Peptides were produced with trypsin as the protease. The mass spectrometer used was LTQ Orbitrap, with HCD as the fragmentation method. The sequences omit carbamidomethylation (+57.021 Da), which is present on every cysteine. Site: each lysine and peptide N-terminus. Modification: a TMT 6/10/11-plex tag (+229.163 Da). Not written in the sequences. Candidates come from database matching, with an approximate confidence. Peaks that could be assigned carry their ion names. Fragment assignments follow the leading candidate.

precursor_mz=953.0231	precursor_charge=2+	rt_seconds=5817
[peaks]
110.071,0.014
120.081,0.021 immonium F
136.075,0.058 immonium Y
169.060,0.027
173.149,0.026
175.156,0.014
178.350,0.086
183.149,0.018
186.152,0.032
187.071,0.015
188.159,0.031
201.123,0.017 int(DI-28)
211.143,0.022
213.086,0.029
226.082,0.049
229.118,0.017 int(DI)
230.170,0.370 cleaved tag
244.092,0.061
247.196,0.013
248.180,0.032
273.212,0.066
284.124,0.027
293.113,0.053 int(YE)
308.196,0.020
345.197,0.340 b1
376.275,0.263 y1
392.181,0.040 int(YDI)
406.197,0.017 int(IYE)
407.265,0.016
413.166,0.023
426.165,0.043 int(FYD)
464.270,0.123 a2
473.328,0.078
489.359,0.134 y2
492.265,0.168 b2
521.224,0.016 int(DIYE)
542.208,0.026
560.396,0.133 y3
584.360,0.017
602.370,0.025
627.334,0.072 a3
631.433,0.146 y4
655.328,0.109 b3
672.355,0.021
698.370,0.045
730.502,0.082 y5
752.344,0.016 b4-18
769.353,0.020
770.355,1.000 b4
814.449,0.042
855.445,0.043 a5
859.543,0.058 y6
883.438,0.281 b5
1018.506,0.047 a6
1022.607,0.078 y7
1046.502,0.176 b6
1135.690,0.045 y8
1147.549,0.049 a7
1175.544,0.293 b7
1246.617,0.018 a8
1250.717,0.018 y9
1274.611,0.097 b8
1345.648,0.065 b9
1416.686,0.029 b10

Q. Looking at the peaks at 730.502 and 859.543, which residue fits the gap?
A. A gap of 129.041 fits glutamate (E), residue mass 129.043.

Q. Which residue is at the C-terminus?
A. Lysine, K.

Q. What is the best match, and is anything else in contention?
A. {"DFYDIYEVAALK": "confident, 99%"}

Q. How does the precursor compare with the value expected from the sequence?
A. m/z calculated: 953.0241. Resulting error: -1.1 ppm.

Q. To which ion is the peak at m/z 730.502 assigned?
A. The peak at m/z 730.502 comes from y5, that is, the last 5 residues (VAALK), charge 1+.

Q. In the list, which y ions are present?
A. y1, y2, y3, y4, y5, y6, y7, y8 and y9.

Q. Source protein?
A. Two pore channel protein 1 (TPCN1, Q9ULQ1, Homo sapiens), residues 398 to 409.